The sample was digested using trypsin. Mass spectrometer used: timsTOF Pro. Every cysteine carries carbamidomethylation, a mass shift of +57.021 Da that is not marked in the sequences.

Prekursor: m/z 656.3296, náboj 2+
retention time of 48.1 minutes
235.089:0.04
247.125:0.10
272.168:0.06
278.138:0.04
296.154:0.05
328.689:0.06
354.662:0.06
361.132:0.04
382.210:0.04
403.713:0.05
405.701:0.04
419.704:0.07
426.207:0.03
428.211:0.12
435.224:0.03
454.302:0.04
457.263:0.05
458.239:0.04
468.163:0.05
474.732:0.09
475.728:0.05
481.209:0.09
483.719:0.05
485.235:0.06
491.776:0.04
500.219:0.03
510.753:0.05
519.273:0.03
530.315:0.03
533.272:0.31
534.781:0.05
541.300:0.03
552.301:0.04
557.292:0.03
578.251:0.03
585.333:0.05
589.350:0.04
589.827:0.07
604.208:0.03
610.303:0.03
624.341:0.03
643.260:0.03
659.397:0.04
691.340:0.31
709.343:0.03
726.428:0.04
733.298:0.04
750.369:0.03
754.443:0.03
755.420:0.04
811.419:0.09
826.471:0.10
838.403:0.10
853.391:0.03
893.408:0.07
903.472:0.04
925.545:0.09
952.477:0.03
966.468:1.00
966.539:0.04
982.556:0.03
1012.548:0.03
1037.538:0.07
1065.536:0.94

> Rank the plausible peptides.
1) DLDHPIFQVID | 98%

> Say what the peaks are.
966.47  b8
1065.54  b9
533.27  b9++
691.34  b6
838.40  b7
247.13  y2
474.73  b8-H2O++
481.21  b4
419.70  b7++
1037.54  a9
578.25  b5

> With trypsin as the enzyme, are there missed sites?
No, none.

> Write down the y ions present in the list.
y2.

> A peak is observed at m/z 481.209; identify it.
That peak, m/z 481.209, is b4: the first 4 residues (DLDH), charge 1+.